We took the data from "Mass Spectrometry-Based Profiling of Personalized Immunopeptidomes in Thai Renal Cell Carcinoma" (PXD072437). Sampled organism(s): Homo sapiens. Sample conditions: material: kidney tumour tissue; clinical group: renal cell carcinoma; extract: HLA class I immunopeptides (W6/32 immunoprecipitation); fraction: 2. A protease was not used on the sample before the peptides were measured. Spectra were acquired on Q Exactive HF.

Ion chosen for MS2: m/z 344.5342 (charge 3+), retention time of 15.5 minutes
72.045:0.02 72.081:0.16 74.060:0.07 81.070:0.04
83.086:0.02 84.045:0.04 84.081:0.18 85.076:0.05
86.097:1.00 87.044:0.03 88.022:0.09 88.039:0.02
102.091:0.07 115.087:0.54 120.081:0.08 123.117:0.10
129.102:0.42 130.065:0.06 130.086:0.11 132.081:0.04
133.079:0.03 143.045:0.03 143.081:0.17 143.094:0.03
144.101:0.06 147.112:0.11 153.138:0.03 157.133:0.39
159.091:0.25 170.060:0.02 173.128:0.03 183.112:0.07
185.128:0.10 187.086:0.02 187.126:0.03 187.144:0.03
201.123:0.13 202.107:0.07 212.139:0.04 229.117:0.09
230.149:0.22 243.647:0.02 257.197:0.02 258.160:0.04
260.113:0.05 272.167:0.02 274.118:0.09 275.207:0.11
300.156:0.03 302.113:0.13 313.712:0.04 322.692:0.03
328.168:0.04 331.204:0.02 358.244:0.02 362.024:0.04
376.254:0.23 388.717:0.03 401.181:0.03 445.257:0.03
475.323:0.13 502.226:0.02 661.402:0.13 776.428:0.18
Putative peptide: AALDWVTKK
Confidence: very high, 99%
Could also be: none
Chemical formula: C48H78N12O13
Theoretical neutral mass: 1030.5811 Da
Intensity explained: 81%
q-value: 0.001
Matched peaks: 147.112 = y1, 74.060 = y1^2, 275.207 = y2, 376.254 = y3, 475.323 = y4, 661.402 = y5, 331.204 = y5^2, 776.428 = y6, 388.717 = y6^2, 445.257 = y7^2, 143.081 = b2, 129.102 = y1-H2O, 130.086 = y1-NH3, 257.197 = y2-H2O, 358.244 = y3-H2O, 322.692 = y5-NH3^2, 115.087 = a2, 157.133 = int AL-CO, 173.128 = int VT-CO, 183.112 = int VT-H2O, 185.128 = int AL, 201.123 = int VT, 212.139 = int TK-H2O, 229.117 = int LD, 230.149 = int TK, 274.118 = int DW-CO, 300.156 = int ALD, 302.113 = int DW, 401.181 = int DWV, 502.226 = int DWVT, 72.081 = imm V, 84.081 = imm K-NH3, 86.097 = imm L/I, 88.039 = imm D, 159.091 = imm W